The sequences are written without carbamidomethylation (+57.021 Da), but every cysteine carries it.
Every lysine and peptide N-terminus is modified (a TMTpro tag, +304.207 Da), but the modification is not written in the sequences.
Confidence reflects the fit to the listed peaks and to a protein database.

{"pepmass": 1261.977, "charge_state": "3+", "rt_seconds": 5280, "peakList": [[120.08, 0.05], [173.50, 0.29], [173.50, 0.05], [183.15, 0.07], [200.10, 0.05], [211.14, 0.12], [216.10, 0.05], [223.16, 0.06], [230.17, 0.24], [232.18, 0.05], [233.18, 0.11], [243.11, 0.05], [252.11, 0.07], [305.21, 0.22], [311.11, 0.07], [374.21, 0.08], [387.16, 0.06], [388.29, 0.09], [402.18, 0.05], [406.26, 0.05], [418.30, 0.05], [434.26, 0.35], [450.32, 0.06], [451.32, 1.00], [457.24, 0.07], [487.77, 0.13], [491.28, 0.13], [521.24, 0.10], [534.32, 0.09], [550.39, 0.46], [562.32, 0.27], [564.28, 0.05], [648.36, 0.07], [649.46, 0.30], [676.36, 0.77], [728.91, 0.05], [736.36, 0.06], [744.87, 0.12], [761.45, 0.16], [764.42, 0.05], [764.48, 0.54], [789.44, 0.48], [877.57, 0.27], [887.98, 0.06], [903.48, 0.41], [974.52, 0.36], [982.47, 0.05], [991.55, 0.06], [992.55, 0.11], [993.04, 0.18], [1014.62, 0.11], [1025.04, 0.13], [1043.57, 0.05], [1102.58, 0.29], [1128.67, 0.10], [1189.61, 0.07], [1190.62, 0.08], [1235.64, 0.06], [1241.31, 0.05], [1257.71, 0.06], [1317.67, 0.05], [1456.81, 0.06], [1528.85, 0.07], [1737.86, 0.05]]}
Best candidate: EGANINAQSQNGFTPLYM[+15.9949]AAQENHIDVVK, 0.99
Modifications: oxidation on M18
Calculated mass: 3782.9183 Da
Explained intensity: 76%
Backbone bonds with an ion: 20 of 28
Neutral mass: 3782.909 Da
Stretches of unproven order: N11-M18, A20-Q21
Interpreted peaks: 451.32 = y(1), 550.39 = y(2), 649.46 = y(3), 764.48 = y(4), 877.57 = y(5), 1014.62 = y(6), 1128.67 = y(7), 1257.71 = y(8), 1456.81 = y(10), 728.91 = y(10)^2, 764.42 = y(11)^2, 434.26 = b(1), 491.28 = b(2), 562.32 = b(3), 676.36 = b(4), 789.44 = b(5), 903.48 = b(6), 974.52 = b(7), 1102.58 = b(8), 1189.61 = b(9), 1317.67 = b(10), 406.26 = a(1), 534.32 = a(3), 648.36 = a(4), 761.45 = a(5), 183.15 = PL-CO internal, 200.10 = AQ internal, 211.14 = PL internal, 216.10 = QS internal, 243.11 = QN internal, 252.11 = NH internal, 311.11 = YM[+15.9949] internal, 374.21 = PLY internal, 387.16 = SQNG internal, 521.24 = PLYM[+15.9949] internal, 120.08 = F immonium, 305.21 = cleaved tag, 1190.62 = b(9) 13C

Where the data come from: The sample is from Rattus norvegicus. Experimental condition: material: whole brain. The peptides come from proteins digested with trypsin. Instrument = Orbitrap Fusion; fragmentation = HCD.